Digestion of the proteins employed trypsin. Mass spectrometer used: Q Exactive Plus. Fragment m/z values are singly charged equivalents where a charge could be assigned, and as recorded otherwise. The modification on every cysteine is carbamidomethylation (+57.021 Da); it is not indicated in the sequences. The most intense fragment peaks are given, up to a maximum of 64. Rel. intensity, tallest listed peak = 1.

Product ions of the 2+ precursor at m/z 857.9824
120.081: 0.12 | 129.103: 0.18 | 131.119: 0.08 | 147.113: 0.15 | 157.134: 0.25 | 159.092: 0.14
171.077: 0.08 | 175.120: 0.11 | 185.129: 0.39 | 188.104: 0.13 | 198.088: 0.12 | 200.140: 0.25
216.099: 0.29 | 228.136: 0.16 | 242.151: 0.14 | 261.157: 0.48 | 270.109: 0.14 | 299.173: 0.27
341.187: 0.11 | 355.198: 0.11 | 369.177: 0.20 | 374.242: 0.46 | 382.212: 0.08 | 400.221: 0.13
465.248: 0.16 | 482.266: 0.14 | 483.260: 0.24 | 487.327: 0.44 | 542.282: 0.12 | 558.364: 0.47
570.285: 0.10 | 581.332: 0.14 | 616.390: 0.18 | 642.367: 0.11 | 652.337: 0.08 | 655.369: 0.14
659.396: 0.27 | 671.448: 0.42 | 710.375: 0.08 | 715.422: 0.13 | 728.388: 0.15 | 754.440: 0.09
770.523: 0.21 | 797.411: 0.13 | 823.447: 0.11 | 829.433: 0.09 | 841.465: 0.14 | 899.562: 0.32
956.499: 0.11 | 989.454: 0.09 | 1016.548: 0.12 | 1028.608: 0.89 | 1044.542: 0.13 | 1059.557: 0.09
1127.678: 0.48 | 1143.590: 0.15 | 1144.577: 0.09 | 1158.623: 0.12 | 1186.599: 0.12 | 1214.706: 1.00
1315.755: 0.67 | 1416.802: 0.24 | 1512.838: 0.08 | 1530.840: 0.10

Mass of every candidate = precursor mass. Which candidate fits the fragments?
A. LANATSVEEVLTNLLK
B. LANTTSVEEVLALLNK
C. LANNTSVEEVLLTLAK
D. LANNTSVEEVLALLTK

Best fit: B
The b and y ions that match come to 6 for A, 17 for B, 5 for C and 5 for D.

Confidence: 0.99
Assigned peaks:
m/z 129.103: y1-18
m/z 147.113: y1
m/z 157.134: a2
m/z 185.129: b2
m/z 188.104: internal NT-28
m/z 198.088: internal NT-18
m/z 200.140: internal LN-28
m/z 216.099: internal NT
m/z 228.136: internal LN
m/z 261.157: y2
m/z 299.173: b3
m/z 374.242: y3
m/z 382.212: b4-18
m/z 400.221: b4
m/z 483.260: b5-18
m/z 487.327: y4
m/z 558.364: y5
m/z 671.448: y6
m/z 770.523: y7
m/z 899.562: y8
m/z 1028.608: y9
m/z 1127.678: y10
m/z 1214.706: y11
m/z 1315.755: y12
m/z 1416.802: y13
m/z 1512.838: y14-18
m/z 1530.840: y14